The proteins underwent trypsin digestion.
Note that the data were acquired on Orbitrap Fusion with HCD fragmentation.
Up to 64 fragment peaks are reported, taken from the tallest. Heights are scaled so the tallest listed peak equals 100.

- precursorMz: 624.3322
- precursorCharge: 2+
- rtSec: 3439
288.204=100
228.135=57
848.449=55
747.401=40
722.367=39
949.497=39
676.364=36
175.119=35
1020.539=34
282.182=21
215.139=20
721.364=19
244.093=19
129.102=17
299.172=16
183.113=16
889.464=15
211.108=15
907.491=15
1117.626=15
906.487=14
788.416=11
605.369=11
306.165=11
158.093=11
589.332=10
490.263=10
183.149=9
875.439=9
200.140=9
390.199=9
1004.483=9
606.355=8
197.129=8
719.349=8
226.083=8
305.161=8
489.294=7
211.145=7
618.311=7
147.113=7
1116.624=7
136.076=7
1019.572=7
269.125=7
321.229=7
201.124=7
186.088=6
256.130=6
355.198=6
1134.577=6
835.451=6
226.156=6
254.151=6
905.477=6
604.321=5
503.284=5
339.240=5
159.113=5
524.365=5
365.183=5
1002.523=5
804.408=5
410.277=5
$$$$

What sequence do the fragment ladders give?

The neutral mass calculated from the precursor m/z 624.3322 and charge 2+ is 1246.650 Da.

y series from the C-terminal end, starting value H2O + H+ (19.018):
y1 175.119: +156.101 = R
y2 288.204: +113.085 = L/I
y4 490.263: +202.059 = possibly A + M, or D + S
y5 589.332: +99.069 = V
y6 676.364: +87.032 = S
y7 747.401: +71.037 = A
y8 848.449: +101.048 = T
y9 949.497: +101.048 = T
y10 1020.539: +71.042 = A
y11 1134.577: +114.038 = N
Remaining mass between the last y ion and MH+: 113.08 = L/I

We read the b series from the N-terminus, starting from a proton (1.007):
b2 228.135: +227.128 = possibly A + R, or L/I + N, or Q + V
b3 299.172: +71.037 = A

What the steps support is LNATTASV(202.059 Da)LR; they leave the rest open. Mass does not tell L from I, so L stands for either.

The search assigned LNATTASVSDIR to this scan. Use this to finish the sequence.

SD accounts for the 202.059 gap (calc. 202.059).
The whole peptide comes to 1246.652 Da, against 1246.650 measured.

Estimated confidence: confident, 99%
Ions assigned: 175.119 = y1+, 288.204 = y2+, 490.263 = y4+, 589.332 = y5+, 676.364 = y6+, 747.401 = y7+, 848.449 = y8+, 949.497 = y9+, 1020.539 = y10+, 1134.577 = y11+, 228.135 = b2+, 299.172 = b3+, 158.093 = y1-NH3+, 1002.523 = y10-H2O+, 211.108 = b2-NH3+, 200.140 = a2+, 186.088 = internal NA
Further peaks fit a co-eluting peptide: SSSVTGIDINEK, 2+, precursor 625.32. Ions: 147.113 = y1+, 390.199 = y3+, 503.284 = y4+, 618.311 = y5+, 788.416 = y7+, 889.464 = y8+